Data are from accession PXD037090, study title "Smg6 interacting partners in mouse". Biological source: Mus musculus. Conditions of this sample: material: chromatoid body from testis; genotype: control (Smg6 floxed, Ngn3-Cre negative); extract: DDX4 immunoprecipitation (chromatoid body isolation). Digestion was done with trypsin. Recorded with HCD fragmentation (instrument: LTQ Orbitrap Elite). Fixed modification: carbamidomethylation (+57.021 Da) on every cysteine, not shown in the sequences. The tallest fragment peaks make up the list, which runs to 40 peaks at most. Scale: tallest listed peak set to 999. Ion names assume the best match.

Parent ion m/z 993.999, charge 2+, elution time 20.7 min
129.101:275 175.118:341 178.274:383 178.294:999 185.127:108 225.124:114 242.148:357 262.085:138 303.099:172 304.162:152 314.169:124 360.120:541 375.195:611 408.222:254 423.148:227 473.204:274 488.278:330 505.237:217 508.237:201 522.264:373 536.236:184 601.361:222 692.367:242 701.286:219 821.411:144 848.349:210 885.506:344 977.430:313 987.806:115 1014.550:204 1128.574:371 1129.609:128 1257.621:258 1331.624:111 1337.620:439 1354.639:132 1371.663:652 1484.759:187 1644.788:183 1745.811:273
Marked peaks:
  175.118 y(1) +R
  304.162 y(2) +E
  375.195 y(3) +A
  488.278 y(4) +I
  601.361 y(5) +L
  885.506 y(8) +GNI
  1014.550 y(9) +E
  1257.621 y(11) +EN
  1371.663 y(12) +N
  1484.759 y(13) +L
  1644.788 y(14) +C
  242.148 b(2) +IQ
  1354.639 y(12)-NH3
  225.124 b(2)-NH3
  314.169 IAE internal
Candidates, best first:
#1 IQTCLNENEGNILIAER | high, 99%
Calculated monoisotopic mass: 1985.9840 Da
Share of listed intensity explained: 38%
Backbone bonds with an ion: 12 of 16
Protein's organism: Mus musculus
Order not fixed by the main ion series: I1-Q2, E7-N8, G10-I12